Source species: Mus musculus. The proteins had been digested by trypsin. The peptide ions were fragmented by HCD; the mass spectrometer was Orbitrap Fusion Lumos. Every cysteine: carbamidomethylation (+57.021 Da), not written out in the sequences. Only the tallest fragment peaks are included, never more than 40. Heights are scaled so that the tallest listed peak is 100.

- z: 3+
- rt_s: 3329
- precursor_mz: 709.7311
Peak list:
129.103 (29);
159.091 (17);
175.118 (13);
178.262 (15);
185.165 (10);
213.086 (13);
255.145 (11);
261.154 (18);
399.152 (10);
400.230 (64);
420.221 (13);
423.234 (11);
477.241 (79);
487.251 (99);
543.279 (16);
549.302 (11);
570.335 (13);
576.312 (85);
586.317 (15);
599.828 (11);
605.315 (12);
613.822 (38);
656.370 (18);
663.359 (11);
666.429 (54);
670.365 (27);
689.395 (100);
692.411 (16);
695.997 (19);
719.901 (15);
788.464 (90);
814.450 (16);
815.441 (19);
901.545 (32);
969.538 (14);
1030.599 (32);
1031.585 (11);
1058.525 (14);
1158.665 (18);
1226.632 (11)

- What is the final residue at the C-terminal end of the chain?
  Arginine, i.e. R.

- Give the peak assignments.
  175.118 y1
420.221 y4
477.241 y5
543.279 b5
549.302 b10^2+
576.312 y6
605.315 b11-NH3^2+
613.822 b11^2+
670.365 b12^2+
689.395 y7
719.901 b13^2+
788.464 y8
901.545 y9
969.538 b9
1030.599 y10
1226.632 b11

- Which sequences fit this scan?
  * DAKLDKGQIQEIVLVGGSTR: very strong, 99%

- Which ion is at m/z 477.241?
  Peak at m/z 477.241, assigned y5: the last 5 residues (GGSTR), charge 1+.

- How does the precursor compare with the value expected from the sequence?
  +0.9 ppm, based on a calculated m/z of 709.7305.